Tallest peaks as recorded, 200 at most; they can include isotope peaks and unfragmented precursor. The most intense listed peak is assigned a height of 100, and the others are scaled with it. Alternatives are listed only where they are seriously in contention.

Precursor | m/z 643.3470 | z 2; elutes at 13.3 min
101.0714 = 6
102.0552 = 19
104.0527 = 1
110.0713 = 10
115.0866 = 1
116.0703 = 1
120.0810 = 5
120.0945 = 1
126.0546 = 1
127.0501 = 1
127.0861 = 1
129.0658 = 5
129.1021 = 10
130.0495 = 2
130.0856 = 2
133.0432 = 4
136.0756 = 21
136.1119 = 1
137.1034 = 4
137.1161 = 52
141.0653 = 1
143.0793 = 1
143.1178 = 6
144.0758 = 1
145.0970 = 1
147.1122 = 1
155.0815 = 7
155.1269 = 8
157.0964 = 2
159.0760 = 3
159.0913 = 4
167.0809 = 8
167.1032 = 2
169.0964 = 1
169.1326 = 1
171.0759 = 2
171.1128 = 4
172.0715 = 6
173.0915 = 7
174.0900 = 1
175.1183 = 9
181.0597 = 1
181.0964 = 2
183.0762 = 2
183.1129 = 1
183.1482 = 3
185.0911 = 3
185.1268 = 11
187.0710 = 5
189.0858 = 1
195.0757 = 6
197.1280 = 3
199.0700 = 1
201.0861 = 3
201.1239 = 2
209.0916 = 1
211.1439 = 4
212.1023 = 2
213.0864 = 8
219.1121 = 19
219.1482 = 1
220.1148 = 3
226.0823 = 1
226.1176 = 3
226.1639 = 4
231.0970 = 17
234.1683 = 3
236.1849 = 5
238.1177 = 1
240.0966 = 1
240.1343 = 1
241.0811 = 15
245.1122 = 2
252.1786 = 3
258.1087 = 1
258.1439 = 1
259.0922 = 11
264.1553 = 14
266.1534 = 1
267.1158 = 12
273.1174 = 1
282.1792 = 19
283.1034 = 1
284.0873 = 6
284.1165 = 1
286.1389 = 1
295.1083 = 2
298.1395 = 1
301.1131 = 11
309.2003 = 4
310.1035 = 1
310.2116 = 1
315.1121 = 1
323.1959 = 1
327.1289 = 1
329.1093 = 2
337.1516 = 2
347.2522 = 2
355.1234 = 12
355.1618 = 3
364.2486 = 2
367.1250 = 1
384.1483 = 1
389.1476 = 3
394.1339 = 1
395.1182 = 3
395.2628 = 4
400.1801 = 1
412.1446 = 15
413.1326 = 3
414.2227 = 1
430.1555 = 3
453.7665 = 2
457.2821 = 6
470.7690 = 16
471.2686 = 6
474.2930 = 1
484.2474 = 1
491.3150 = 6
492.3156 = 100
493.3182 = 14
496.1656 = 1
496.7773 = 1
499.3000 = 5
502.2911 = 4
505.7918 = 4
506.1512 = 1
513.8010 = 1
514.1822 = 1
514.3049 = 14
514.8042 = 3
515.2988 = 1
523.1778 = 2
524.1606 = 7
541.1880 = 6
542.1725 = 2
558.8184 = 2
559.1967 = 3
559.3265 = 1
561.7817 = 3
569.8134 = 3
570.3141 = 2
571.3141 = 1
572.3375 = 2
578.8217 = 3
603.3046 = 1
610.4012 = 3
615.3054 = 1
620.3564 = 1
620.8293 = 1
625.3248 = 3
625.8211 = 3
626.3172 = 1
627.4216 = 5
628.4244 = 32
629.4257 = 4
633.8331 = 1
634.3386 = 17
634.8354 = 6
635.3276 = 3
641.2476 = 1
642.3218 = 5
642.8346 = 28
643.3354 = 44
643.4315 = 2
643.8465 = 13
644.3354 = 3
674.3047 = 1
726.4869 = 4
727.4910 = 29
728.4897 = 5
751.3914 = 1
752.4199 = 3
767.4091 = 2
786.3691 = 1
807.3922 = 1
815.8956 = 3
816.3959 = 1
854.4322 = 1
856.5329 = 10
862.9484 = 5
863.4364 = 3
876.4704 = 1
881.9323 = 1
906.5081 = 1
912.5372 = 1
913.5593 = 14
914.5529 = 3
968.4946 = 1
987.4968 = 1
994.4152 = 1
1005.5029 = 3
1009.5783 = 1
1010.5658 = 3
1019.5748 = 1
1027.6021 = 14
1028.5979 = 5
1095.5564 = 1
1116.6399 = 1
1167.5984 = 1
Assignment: EENGEVK(+8)PLPR(+10)
Probability correct: 99%
Chemical formula: C42[13C]12H90N10[15N]6O19
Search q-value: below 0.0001
Taxon: Homo sapiens
Fragment ions: 185.1268: y1, 282.1792: y2, 395.2628: y3, 492.3156: y4, 628.4244: y5, 727.4910: y6, 364.2486: y6^2+, 856.5329: y7, 913.5593: y8, 457.2821: y8^2+, 1027.6021: y9, 514.3049: y9^2+, 578.8217: y10^2+, 259.0922: b2, 430.1555: b4, 559.1967: b5, 1009.5783: y9-H2O, 1010.5658: y9-NH3, 505.7918: y9-NH3^2+, 569.8134: y10-H2O^2+, 241.0811: b2-H2O, 355.1234: b3-H2O, 412.1446: b4-H2O, 413.1326: b4-NH3, 541.1880: b5-H2O, 542.1725: b5-NH3, 641.2476: b6-NH3, 102.0552: a1, 231.0970: a2, 634.3386: precursor-H2O^2+, 144.0758: int NG-CO, 159.0760: int GE-CO, 172.0715: int NG, 183.1482: int PL-CO, 187.0710: int GE, 211.1439: int PL, 234.1683: int K(+8)P, 236.1849: int VK(+8), 283.1034: int ENG-H2O, 286.1389: int GEV, 301.1131: int ENG, 347.2522: int K(+8)PL, 400.1801: int NGEV, 493.3182: y4 13C, 514.8042: y9^2+ 13C, 570.3141: y10-H2O^2+ 13C, 629.4257: y5 13C, 634.8354: precursor-H2O^2+ 13C, 728.4897: y6 13C, 1028.5979: y9 13C

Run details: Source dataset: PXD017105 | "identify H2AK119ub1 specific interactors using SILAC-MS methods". Origin (species): Homo sapiens. The study seeks nuclear proteins that bind specifically to nucleosomes carrying H2A lysine 119 monoubiquitination. Immobilised unmodified H2A or H2AK119ub1 mononucleosomes were incubated with SILAC light or heavy 293T nuclear extracts, and the pull-downs were combined and analysed in forward and label-swapped reverse experiments, each in duplicate. Sample details: strain: HEK293T; material: nuclear extract pull-down; extract: mononucleosome pull-down, in-gel digest; bait: H2AK119ub1 mononucleosome and unmodified H2A mononucleosome mixed. The sample was digested using trypsin. Spectra were recorded on Q Exactive using HCD fragmentation.